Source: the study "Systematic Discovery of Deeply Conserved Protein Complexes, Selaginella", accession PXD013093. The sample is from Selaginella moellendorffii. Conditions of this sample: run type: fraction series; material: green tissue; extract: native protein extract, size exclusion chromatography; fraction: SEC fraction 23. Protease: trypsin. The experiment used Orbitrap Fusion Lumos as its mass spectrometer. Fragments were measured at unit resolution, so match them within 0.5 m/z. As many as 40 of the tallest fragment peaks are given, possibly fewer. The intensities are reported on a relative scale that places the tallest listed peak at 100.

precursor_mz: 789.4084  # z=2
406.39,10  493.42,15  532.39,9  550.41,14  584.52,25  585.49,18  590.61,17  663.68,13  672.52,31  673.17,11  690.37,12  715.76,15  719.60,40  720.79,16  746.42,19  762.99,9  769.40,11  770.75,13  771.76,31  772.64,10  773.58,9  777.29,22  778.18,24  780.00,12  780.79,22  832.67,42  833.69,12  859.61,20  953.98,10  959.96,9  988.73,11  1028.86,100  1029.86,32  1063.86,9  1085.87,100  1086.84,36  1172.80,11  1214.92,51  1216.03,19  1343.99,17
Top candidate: SFEEGPVLEALTSAK
Assignment confidence: 99%
Alternative assignments: -
Formula: C70H112N16O25
Precursor error: +2.4 ppm
Matched intensity: 70%
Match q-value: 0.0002
Protein's organism: Selaginella moellendorffii
Order taken from the database: S1-F2, P6-V7, A10-L11, T12-K15
What each peak is:
ion	m/z
y4	406.39
y6	590.61
y7	719.60
y8	832.67
y10	1028.86
y11	1085.87
y12	1214.92
y13	1343.99
y13^2	672.52
b4	493.42
b5	550.41
b8	859.61
b9	988.73
b11	1172.80
y13-H2O^2	663.68
b5-H2O	532.39
prec-H2O^2	780.79
y7 iso1	720.79
y8 iso1	833.69
y10 iso1	1029.86
y11 iso1	1086.84
y12 iso1	1216.03